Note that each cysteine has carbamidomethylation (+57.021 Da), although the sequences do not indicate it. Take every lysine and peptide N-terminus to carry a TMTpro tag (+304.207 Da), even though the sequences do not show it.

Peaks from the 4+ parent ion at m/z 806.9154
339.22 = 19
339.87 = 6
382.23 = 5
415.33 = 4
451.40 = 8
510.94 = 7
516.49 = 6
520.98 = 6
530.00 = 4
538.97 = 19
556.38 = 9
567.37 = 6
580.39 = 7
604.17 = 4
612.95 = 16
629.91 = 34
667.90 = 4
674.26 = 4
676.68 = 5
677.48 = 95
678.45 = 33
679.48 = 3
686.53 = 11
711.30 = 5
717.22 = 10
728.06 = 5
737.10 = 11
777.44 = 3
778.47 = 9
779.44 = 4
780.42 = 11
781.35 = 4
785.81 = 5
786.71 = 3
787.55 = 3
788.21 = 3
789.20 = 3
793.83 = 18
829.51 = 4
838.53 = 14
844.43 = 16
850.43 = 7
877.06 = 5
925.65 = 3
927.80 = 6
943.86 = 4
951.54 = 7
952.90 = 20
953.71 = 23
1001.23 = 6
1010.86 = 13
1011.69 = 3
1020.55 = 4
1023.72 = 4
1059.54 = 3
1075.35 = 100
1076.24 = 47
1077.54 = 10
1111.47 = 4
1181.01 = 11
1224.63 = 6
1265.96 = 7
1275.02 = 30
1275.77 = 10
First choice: SDSEDICLFTKDEPNSTPEK (secure)
PTMs: only the fixed ones | Chemical formula: C120[13C]21H225N27[15N]6O49S | Theoretical neutral mass: 3223.6376 Da | Error: -1.6 ppm | Matched intensity: 59% | Bond coverage: 14 of 19 | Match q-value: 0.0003 | From protein: Ribosomal L1 domain-containing protein 1 (RSL1D1, O76021) | Taxon: Homo sapiens | Measured neutral mass: 3223.632 Da | Order not fixed by the main ion series: S1-D5, P14-N15
What each peak is: [(451.40, "y1"), (580.39, "y2"), (677.48, "y3"), (339.22, "y3(2+)"), (778.47, "y4"), (538.97, "y7(2+)"), (877.06, "y10(2+)"), (927.80, "y11(2+)"), (1001.23, "y12(2+)"), (838.53, "b5"), (951.54, "b6"), (1111.47, "b7"), (556.38, "b7(2+)"), (1224.63, "b8"), (686.53, "b9(2+)"), (737.10, "b10(2+)"), (952.90, "b11(2+)"), (1010.86, "b12(2+)"), (1075.35, "b13(2+)"), (1181.01, "b15(2+)"), (1275.02, "b17(2+)"), (612.95, "b8(2+) or y11-H2O(3+)"), (678.45, "y3 iso1"), (779.44, "y4 iso1")]

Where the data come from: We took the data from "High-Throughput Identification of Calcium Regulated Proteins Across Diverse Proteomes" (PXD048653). organism=Homo sapiens. HEK293T lysate mixed with EGTA, CaCl2, MgCl2 or both, heated 42-62 °C, soluble fraction collected; reduced, alkylated, SP3 cleanup, LysC/trypsin digestion, TMTpro labelling, fractionation; Orbitrap Eclipse LC-MS/MS. The sample: strain: HEK293T; material: cell lysate, soluble fraction after heating; treatment: thermal gradient 42-62 °C (PISA); fraction: 2. enzyme=trypsin. Setup: Orbitrap Eclipse, CID. Expect fragment mass errors of up to 0.5 m/z.